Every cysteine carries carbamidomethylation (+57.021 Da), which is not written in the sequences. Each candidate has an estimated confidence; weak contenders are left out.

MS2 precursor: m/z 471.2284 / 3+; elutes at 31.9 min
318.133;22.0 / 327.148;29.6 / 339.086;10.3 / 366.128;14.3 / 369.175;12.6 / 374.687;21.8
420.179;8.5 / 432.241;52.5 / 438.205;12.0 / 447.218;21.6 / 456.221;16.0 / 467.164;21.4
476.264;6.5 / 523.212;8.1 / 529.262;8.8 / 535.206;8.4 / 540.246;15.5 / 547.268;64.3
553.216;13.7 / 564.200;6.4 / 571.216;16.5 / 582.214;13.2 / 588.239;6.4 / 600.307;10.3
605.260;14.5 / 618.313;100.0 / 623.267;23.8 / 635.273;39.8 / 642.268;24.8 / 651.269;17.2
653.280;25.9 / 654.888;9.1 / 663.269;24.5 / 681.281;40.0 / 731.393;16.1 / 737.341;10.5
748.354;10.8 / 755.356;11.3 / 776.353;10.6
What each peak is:
432.241 → y4
547.268 → y5
618.313 → y6
731.393 → y7
339.086 → b3
582.214 → b6
681.281 → b7
529.262 → y5-H2O
600.307 → y6-H2O
564.200 → b6-H2O
663.269 → b7-H2O
776.353 → b8-H2O
653.280 → a7
Proposed peptide: EGQSVGVIADGIDK with an aluminium ion in place of three protons (+23.958 Da) (unlocalised)
Confidence: 40%
Not ruled out: none
Neutral mass: 1410.663 Da

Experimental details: Species: Arabidopsis thaliana. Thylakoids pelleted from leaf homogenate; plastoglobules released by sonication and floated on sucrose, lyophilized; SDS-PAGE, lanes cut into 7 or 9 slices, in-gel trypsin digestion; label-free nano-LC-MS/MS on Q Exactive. Experimental condition: strain: Col-0; time: 2.5 weeks growth; medium: soil, 16 hour photoperiod. The proteins underwent trypsin digestion. Measured on Q Exactive.